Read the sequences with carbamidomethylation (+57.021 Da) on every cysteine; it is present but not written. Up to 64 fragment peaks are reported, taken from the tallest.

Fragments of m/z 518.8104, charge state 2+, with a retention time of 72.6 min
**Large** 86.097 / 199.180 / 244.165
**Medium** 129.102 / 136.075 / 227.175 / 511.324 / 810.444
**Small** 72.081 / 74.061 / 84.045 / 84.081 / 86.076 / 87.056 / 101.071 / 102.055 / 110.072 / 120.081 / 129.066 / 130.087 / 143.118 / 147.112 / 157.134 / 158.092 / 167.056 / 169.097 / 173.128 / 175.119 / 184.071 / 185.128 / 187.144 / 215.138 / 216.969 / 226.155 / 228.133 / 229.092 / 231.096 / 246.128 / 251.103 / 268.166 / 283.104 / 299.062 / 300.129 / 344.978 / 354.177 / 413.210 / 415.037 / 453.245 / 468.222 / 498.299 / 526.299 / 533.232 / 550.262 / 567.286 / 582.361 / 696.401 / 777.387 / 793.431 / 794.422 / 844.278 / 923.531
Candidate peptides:
#1 LLNNAPAVPK (prob. 99%)
Formula: C47H81N13O13; Calculated monoisotopic mass: 1035.6077 Da; Matched intensity: 78%; Backbone bonds with an ion: 7 of 9; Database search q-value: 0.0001; Protein: Uncharacterized protein (THAPSDRAFT_21916, B8BYQ5); Location: 207-216; Neutral mass: 1035.606 Da; Residues whose order the peaks leave open: P6-V8
Interpreted peaks:
| m/z | ion |
|---|---|
| 147.112 | y1 |
| 244.165 | y2 |
| 511.324 | y5 |
| 582.361 | y6 |
| 696.401 | y7 |
| 810.444 | y8 |
| 923.531 | y9 |
| 227.175 | b2 |
| 526.299 | b5 |
| 129.102 | y1-H2O |
| 130.087 | y1-NH3 |
| 226.155 | y2-H2O |
| 199.180 | a2 |
| 169.097 | internal-AP |
| 228.133 | internal-LN |
| 229.092 | internal-NN |
| 268.166 | internal-PAV |
| 300.129 | internal-NNA |
| 354.177 | internal-NAPA |
| 72.081 | Imm-V |
| 84.081 | Imm-K-NH3 |
| 86.097 | Imm-L/I |
| 87.056 | Imm-N |

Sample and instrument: Sample conditions: organism: Thalassiosira pseudonana; strain: CCMP1335; material: whole cells; treatment: zinc added (no cobalt); time: log phase; medium: EDTA-buffered trace metal seawater medium. Protease: trypsin. Instrument of acquisition: Q Exactive.